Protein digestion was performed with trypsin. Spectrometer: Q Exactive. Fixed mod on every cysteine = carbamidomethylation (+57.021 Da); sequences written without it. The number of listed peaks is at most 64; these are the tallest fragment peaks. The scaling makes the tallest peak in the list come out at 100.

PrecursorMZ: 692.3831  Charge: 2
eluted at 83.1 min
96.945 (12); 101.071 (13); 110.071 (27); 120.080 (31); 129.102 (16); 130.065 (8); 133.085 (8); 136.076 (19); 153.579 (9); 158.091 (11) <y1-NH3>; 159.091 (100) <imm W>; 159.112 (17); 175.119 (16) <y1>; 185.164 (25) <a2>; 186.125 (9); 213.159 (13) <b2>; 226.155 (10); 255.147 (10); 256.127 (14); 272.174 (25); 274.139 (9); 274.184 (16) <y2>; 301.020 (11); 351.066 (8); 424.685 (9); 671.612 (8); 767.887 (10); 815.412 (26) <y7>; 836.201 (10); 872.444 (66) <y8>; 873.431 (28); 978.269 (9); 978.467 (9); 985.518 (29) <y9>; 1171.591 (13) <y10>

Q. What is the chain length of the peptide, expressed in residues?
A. Residue count: 12.

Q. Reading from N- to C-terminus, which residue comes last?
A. R, that is, arginine.

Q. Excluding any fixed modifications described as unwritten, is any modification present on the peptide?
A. No, none to report.

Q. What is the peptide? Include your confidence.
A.
* LVWLGPSLDEVR, 0.99